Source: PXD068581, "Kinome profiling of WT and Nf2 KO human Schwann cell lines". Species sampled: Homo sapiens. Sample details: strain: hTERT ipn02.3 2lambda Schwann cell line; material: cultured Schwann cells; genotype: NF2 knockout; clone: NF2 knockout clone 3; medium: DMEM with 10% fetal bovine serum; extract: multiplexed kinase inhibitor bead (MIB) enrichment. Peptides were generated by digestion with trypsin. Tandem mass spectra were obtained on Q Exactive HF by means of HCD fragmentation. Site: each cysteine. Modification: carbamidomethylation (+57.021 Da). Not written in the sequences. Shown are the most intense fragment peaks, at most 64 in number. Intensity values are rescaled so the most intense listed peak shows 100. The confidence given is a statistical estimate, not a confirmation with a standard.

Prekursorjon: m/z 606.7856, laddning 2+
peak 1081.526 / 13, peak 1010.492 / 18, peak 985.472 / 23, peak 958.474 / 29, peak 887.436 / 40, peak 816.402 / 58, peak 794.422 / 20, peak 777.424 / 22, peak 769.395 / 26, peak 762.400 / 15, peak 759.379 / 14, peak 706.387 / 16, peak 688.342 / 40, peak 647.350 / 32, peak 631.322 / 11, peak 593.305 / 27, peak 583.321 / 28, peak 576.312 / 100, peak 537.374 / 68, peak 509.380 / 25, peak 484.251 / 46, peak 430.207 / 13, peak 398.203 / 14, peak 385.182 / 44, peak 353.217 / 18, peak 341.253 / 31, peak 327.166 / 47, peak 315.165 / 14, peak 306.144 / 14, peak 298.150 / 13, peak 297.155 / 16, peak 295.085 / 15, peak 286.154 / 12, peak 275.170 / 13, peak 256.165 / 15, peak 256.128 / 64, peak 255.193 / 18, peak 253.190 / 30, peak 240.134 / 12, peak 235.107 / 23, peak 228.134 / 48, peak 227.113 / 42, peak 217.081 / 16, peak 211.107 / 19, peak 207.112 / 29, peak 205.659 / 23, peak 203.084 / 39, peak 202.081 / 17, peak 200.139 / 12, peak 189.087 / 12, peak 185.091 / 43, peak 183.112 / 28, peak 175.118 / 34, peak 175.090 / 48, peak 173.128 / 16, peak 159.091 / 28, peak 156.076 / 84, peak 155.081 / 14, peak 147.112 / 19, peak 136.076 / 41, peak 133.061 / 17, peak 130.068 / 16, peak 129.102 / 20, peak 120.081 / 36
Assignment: MATDFAPGFQK - 99%
PTMs: none; Molecular formula: C55H81N13O16S; Calculated mass: 1211.5645 Da; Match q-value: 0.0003
Peak annotations: 120.081 is imm(F); 129.102 is y1-H2O; 147.112 is y1; 175.090 is a2; 203.084 is b2; 275.170 is y2; 576.312 is y5; 647.350 is y6; 794.422 is y7; 1010.492 is y9; 1081.526 is y10